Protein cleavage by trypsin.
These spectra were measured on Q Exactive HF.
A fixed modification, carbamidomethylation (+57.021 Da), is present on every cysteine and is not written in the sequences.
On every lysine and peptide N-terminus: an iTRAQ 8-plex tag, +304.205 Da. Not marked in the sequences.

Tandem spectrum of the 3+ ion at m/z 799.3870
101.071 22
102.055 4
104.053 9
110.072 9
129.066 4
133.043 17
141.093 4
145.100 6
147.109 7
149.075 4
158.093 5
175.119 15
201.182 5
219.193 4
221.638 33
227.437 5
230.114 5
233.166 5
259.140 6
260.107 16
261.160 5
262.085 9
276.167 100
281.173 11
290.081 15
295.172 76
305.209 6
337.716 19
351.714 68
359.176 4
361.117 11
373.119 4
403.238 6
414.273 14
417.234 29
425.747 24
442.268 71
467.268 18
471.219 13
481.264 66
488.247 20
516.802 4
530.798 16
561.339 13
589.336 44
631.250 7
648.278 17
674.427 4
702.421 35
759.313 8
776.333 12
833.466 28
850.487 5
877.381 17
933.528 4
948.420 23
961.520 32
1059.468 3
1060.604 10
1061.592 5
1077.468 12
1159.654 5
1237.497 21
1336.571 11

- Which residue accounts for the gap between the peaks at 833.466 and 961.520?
  A difference of 128.054 is observed; it matches glutamine (Q), residue mass 128.059.

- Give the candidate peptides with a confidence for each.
  HFIMQVVCEATQCPDTR (prob. 0.99)

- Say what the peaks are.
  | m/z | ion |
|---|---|
| 101.071 | immonium Q |
| 102.055 | immonium E |
| 104.053 | immonium M |
| 110.072 | immonium H |
| 133.043 | immonium C(cam) |
| 158.093 | y1-NH3 |
| 175.119 | y1 |
| 221.638 | b1^2 |
| 230.114 | internal-TQ |
| 233.166 | internal-FI-CO |
| 259.140 | y2-NH3 |
| 260.107 | internal-MQ |
| 261.160 | internal-FI |
| 262.085 | internal-CE-CO |
| 276.167 | y2 |
| 290.081 | internal-CE |
| 295.172 | b2^2 |
| 351.714 | b3^2 |
| 359.176 | internal-MQV |
| 361.117 | internal-CEA |
| 373.119 | internal-CPD |
| 414.273 | a1 |
| 417.234 | b4^2 |
| 442.268 | b1 |
| 471.219 | y4-NH3 |
| 481.264 | b5^2 |
| 488.247 | y4 |
| 530.798 | b6^2 |
| 561.339 | a2 |
| 589.336 | b2 |
| 631.250 | y5-NH3 |
| 648.278 | y5 |
| 674.427 | a3 |
| 702.421 | b3 |
| 759.313 | y6-NH3 |
| 776.333 | y6 |
| 833.466 | b4 |
| 877.381 | y7 |
| 933.528 | a5 |
| 948.420 | y8 |
| 961.520 | b5 |
| 1059.468 | y9-H2O |
| 1060.604 | b6 |
| 1077.468 | y9 |
| 1159.654 | b7 |
| 1237.497 | y10 |
| 1336.571 | y11 |